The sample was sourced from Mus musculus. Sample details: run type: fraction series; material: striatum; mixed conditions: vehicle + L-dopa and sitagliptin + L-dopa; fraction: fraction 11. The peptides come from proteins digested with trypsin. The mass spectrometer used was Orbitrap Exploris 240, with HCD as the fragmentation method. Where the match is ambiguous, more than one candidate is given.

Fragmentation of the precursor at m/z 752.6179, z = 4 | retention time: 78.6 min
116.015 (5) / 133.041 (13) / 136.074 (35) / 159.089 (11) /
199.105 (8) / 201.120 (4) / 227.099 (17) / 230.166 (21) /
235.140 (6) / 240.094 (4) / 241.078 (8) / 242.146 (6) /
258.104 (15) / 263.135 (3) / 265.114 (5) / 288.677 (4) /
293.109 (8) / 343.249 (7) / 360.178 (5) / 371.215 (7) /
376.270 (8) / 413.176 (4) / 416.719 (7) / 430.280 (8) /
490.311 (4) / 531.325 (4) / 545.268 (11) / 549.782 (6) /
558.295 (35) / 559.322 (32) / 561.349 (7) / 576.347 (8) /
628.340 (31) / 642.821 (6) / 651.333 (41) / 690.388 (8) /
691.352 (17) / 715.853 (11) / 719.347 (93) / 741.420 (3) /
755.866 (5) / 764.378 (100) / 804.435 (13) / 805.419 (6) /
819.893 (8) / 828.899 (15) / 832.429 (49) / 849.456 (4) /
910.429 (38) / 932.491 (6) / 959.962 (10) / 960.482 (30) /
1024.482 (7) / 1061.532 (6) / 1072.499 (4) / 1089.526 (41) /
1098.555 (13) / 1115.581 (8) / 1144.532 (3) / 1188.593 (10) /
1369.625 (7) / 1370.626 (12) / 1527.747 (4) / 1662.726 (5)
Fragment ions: 764.378 -> y11^2 | 719.347 -> b4 | 832.429 -> b5 | 1089.526 -> b7 | 651.333 -> y9^2 | 910.429 -> y13^2 | 136.074 -> Y immonium | 558.295 -> y8^2 | 559.322 -> b3 | 960.482 -> b6 | 230.166 -> intact tag | 691.352 -> a4 | 227.099 -> int EP | 828.899 -> y12^2 | 258.104 -> int QE | 804.435 -> a5 | 1098.555 -> y8-17 | 133.041 -> C(cam) immonium | 159.089 -> W immonium | 715.853 -> y10^2 | 959.962 -> y14^2 | 1188.593 -> b8 | 1115.581 -> y8 | 293.109 -> int YE | 376.270 -> y1 | 199.105 -> int EP-28 | 690.388 -> y4 | 430.280 -> b2 | 819.893 -> y12-18^2 | 343.249 -> b1 | 561.349 -> y3 | 1024.482 -> y15^2 | 1061.532 -> a7 | 642.821 -> y9-17^2 | 242.146 -> int LQ | 805.419 -> y5 | 549.782 -> y8-17^2 | 932.491 -> a6 | 235.140 -> int VY-28 | 755.866 -> y11-17^2 | 265.114 -> int YE-28 | 413.176 -> int PEW | 490.311 -> y2 | 531.325 -> a3 | 240.094 -> int QE-18 | 1072.499 -> b7-17 | 1527.747 -> y11 | 263.135 -> int VY
Likeliest peptide: [+229.1629]-LSEC[+57.0215]LQEVYEPEWPGRDEANK[+229.1629]
Certainty: high
Elemental formula: C126[13C]8H205N31[15N]2O43S
Theoretical neutral mass: 3006.4799 Da
Mass error: -12.4 ppm
Bond coverage: 18 of 20
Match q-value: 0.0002
From protein: Myc box-dependent-interacting protein 1 (Bin1, O08539)
Taxon: Mus musculus
Neutral mass: 3006.442 Da
Residues the ladder does not order: P14-R16